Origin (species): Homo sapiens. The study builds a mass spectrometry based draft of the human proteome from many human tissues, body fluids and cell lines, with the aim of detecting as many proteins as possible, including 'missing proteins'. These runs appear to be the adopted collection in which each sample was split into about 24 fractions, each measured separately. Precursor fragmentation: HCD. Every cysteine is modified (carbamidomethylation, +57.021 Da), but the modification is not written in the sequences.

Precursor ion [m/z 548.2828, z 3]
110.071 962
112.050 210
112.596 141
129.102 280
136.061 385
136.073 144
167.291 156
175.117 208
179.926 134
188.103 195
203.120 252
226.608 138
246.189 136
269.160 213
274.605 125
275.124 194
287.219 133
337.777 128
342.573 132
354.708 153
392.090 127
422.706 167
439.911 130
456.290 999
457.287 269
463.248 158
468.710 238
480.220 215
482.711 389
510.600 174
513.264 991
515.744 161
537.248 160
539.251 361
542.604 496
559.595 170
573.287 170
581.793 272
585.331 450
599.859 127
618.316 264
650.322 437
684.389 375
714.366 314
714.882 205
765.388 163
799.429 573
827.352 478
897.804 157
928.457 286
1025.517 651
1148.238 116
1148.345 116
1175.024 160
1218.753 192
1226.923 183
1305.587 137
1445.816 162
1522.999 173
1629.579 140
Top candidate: NTKHHPEDVEPALR (almost certain, 99%)
Modifications: none | Chemical formula: C70H111N23O23 | Precursor error: +2.6 ppm | Intensity explained: 53% | From protein: Aldo-keto reductase family 1 member A1 (AKR1A1, P14550) | Stretches of unproven order: N1-T2, P11-L13
Ions assigned: immonium H = 110.071, y1 = 175.117, a2 = 188.103, internal-HH = 275.124, b7^2+ = 422.706, y4 = 456.290, b4-H2O = 463.248, b8^2+ = 480.220, y9^2+ = 513.264, prec-NH3^3+ = 542.604, y10-NH3^2+ = 573.287, y10^2+ = 581.793, y5 = 585.331, b5 = 618.316, y11^2+ = 650.322, y6 = 684.389, y12^2+ = 714.366, y7 = 799.429, y8 = 928.457, y9 = 1025.517